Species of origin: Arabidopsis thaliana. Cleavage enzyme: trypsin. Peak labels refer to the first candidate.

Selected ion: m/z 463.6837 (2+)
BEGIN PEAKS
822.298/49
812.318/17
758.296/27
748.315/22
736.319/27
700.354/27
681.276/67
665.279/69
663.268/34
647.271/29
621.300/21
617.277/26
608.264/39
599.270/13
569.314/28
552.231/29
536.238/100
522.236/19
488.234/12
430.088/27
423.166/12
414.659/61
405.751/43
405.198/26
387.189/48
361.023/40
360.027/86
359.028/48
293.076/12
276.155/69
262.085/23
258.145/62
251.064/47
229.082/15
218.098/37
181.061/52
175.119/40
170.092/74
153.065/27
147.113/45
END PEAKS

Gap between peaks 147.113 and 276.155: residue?
A residue mass of 129.043, that of glutamate (E), matches the observed gap of 129.042.

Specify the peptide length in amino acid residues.
Number of residues: 7.

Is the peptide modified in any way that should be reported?
Yes. Modification list: oxidation on M2.

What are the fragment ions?
147.113 y1+ +K, 276.155 y2+ +E, 405.198 y3+ +E, 536.238 y4+ +M, 665.279 y5+ +E, 812.318 y6+ +M[Oxidation], 262.085 b2+ +NM[Oxidation], 258.145 y2-H2O+, 387.189 y3-H2O+, 647.271 y5-H2O+, 748.315 y6-CH4SO+

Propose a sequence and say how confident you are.
NM[Oxidation]EMEEK
Confidence in the match: 95%

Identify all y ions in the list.
y1, y2, y3, y4, y5 and y6.